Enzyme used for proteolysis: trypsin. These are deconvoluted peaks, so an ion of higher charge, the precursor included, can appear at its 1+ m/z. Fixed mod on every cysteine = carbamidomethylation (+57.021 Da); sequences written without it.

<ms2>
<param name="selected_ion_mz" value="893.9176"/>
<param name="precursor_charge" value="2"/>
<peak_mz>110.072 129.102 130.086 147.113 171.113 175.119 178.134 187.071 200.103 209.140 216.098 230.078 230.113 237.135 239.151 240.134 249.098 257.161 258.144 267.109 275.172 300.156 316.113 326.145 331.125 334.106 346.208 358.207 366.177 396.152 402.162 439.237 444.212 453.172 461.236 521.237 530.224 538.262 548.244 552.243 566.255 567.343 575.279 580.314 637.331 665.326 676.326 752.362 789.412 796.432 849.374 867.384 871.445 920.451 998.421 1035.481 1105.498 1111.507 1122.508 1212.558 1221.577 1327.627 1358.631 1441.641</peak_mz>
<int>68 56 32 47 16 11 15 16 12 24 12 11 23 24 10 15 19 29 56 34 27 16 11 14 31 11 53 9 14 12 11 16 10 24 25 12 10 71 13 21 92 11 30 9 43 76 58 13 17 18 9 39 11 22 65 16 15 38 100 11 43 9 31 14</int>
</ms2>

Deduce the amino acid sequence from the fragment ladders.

Since the precursor at m/z 893.9176 has charge 2+, its neutral mass is 1785.821 Da.

y series read C-terminus first; origin at water plus a proton (19.018):
y1 147.113: +128.095 = K
y2 275.172: +128.059 = Q
y3 346.208: +71.036 = A
y4 461.236: +115.028 = D
y5 575.279: +114.043 = N
y6 676.326: +101.047 = T
y7 789.412: +113.086 = L/I
y8 920.451: +131.039 = M
y9 1035.481: +115.030 = D
y10 1122.508: +87.027 = S
y11 1221.577: +99.069 = V
y12 1358.631: +137.054 = H
Delta mass, final y ion to intact peptide (MH+): 428.20 = an unread stretch

We read the b series from the N-terminus, starting from a proton (1.007):
b2 171.113: +170.106 = possibly A + V, or G + L/I (order not shown)
b3 300.156: +129.043 = E
b5 566.255: +266.099 = possibly E + H (order not shown)
b6 665.326: +99.071 = V
b7 752.362: +87.036 = S
b8 867.384: +115.022 = D
b9 998.421: +131.037 = M
b10 1111.507: +113.086 = L/I
b11 1212.558: +101.051 = T

From b 300.156, y 1358.631 and the neutral mass: 129.05 = E

These steps get as far as <170.106>EEHVSDMLTNDAQK, leaving the gaps open. L stands for leucine or isoleucine, which have the same mass.

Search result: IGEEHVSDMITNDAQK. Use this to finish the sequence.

170.106: IG, 170.106 by calculation
The whole peptide comes to 1785.820 Da, against 1785.821 measured.

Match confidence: 99%
Identified fragments: H immonium = 110.07; y1-H2O = 129.10; y1-NH3 = 130.09; y1 = 147.11; b2 = 171.11; int(GE) = 187.07; int(AQ) = 200.10; int(HV-CO) = 209.14; int(TN) = 216.10; int(ND) = 230.08; int(HV) = 237.14; int(EH-H2O) = 249.10; y2-H2O = 257.16; y2-NH3 = 258.14; int(EH) = 267.11; y2 = 275.17; b3 = 300.16; int(GEE) = 316.11; int(TND) = 331.13; int(SDM) = 334.11; y3 = 346.21; int(EHV) = 366.18; int(EEH) = 396.15; int(TNDA) = 402.16; y4-NH3 = 444.21; int(GEEH) = 453.17; y4 = 461.24; a5 = 538.26; b5-H2O = 548.24; b5 = 566.26; y5 = 575.28; a6 = 637.33; b6 = 665.33; y6 = 676.33; b7 = 752.36; y7 = 789.41; b8-H2O = 849.37; b8 = 867.38; y8 = 920.45; b9 = 998.42; y9 = 1035.48; b10 = 1111.51; y10 = 1122.51; b11 = 1212.56; y11 = 1221.58; y12 = 1358.63